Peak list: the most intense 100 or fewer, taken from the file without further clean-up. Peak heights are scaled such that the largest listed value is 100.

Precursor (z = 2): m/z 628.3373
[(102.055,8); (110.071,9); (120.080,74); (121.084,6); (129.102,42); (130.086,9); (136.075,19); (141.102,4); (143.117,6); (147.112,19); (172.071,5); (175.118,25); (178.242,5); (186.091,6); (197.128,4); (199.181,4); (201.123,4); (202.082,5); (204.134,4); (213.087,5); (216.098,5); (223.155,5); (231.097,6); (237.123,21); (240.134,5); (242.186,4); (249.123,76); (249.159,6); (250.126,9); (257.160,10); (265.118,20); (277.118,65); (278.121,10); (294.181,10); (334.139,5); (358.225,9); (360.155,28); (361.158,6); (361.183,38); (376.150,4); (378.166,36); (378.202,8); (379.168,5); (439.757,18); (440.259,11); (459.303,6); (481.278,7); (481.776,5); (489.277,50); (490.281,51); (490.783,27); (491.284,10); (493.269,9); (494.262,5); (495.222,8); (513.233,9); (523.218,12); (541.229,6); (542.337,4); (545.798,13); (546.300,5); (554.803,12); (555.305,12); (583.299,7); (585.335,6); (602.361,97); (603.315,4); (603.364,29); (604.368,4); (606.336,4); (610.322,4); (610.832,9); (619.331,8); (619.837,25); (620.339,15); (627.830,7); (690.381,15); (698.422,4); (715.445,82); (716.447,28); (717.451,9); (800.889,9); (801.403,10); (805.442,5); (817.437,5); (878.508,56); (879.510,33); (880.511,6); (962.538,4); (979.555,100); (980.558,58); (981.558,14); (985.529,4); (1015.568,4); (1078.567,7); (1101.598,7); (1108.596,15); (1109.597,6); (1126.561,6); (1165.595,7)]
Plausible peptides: {"FETYIIKGER": "99%"}
Molecular formula: C58H90N14O17 | Precursor mass error: -0.6 ppm | Explained intensity: 78% | Backbone bonds with an ion: 8 of 9 | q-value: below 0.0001 | Protein's organism: Prevotella intermedia
Fragment annotation: [(102.06, "imm(E)"), (120.08, "imm(F)"), (121.08, "imm(F) M+1"), (136.08, "imm(Y)"), (175.12, "y1+"), (213.09, "internal ET-H2O"), (231.10, "internal ET"), (237.12, "internal TY-CO"), (242.19, "internal IK"), (249.12, "a2+"), (250.13, "a2+ M+1"), (265.12, "internal TY"), (277.12, "b2+"), (278.12, "b2+ M+1"), (358.23, "y6++"), (360.16, "b3-H2O+"), (361.16, "b3-H2O+ M+1"), (361.18, "y3+"), (378.17, "b3+"), (378.20, "internal TYI"), (379.17, "b3+ M+1"), (439.76, "y7++"), (440.26, "y7++ M+1"), (481.28, "y8-H2O++"), (481.78, "y8-H2O++ M+1"), (489.28, "y4+"), (490.28, "y8++"), (490.78, "y8++ M+1"), (491.28, "internal TYII"), (513.23, "a4+"), (523.22, "b4-H2O+"), (541.23, "b4+"), (545.80, "y9-H2O++"), (546.30, "y9-H2O++ M+1"), (554.80, "y9++"), (555.31, "y9++ M+1"), (585.34, "y5-NH3+"), (602.36, "y5+"), (603.36, "y5+ M+1"), (604.37, "y5+ M+2"), (619.33, "prec-H2O++"), (698.42, "y6-NH3+"), (715.45, "y6+"), (716.45, "y6+ M+1"), (717.45, "y6+ M+2"), (878.51, "y7+"), (879.51, "y7+ M+1"), (880.51, "y7+ M+2"), (962.54, "y8-NH3+"), (979.56, "y8+"), (980.56, "y8+ M+1"), (981.56, "y8+ M+2"), (1108.60, "y9+"), (1109.60, "y9+ M+1")]
Likely co-fragmented peptide: GGGLSSNFSSSNAIM(+15.99)GVRK/3 at m/z 628.98, with y1+ 147.11, b3+ 172.07, y4+ 459.30, y5+ 606.34, y10+ 1078.57, y11+ 1165.60

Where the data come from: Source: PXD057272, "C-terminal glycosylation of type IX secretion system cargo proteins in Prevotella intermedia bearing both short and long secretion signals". The sample material stems from Prevotella intermedia ATCC 25611 = DSM 20706. Sample details: strain: ATCC 25611; medium: brain-heart infusion and tryptic soy broth with hemin, vitamin K and cysteine; time: 24 h growth. Cleavage enzyme: trypsin. MS/MS acquired on Orbitrap Fusion Lumos.